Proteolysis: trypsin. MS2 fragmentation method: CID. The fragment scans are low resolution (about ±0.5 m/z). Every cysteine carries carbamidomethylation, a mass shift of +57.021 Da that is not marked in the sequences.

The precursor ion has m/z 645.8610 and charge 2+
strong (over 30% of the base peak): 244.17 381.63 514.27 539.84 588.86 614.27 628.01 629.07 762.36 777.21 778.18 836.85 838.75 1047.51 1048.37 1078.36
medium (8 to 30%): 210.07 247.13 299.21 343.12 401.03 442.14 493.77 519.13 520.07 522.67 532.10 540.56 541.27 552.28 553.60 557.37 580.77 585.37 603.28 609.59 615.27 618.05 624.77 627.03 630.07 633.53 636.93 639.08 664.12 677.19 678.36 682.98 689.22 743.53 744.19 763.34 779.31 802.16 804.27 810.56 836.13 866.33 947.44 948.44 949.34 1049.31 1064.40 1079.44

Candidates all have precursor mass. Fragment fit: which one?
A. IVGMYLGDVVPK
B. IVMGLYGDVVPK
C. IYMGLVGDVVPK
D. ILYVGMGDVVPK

Which one? B, IVMGLYGDVVPK.

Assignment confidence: firm, 99%
What each peak is:
- 244.17: y2
- 343.12: y3
- 401.03: b4
- 442.14: y4
- 514.27: b5
- 539.84: y10++
- 557.37: y5
- 614.27: y6
- 636.93: p-H2O++
- 677.19: b6
- 678.36: b6 isotope
- 777.21: y7
- 778.18: y7 isotope
- 947.44: y9
- 1047.51: b10
- 1048.37: b10 isotope
- 1078.36: y10
- 1079.44: y10 isotope